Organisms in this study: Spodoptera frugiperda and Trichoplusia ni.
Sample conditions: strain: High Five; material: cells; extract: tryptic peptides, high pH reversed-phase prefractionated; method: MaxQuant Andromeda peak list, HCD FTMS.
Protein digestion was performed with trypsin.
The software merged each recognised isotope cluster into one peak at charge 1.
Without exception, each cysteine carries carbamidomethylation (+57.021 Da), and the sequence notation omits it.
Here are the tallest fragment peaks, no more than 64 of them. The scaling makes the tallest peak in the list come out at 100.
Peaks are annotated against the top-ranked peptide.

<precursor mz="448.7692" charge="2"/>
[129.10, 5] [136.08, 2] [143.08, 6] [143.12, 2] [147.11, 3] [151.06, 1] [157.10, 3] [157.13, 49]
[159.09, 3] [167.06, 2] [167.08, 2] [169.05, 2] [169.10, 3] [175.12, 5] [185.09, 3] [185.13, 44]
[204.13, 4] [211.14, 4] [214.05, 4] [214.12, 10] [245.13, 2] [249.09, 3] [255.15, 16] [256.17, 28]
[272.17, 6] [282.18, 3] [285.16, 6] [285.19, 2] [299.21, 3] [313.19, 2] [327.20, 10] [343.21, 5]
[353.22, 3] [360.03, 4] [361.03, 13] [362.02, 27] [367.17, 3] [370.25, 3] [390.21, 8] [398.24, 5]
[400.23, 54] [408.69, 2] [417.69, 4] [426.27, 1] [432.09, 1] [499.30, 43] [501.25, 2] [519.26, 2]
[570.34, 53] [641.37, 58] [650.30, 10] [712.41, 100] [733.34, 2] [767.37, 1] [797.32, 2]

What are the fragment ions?
y1 175.12, y2 272.17, y3 343.21, y4 400.23, y5 499.30, y6 570.34, y7 641.37, y8 712.41, b2 185.13, b3 256.17, b4 327.20, b5 398.24, y2-NH3 255.15, a2 157.13, a4 299.21, int. VG-CO 129.10, int. AA 143.08, int. VG 157.10, int. AP 169.10, int. AAA 214.12, int. AAAV 313.19

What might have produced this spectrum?
ALAAAVGAPR
Reliability: confident, 99%

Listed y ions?
y1, y2, y3, y4, y5, y6, y7 and y8.

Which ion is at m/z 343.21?
That's y3 at m/z 343.21, in other words the last 3 residues (APR), charge 1+.

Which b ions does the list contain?
b2, b3, b4 and b5.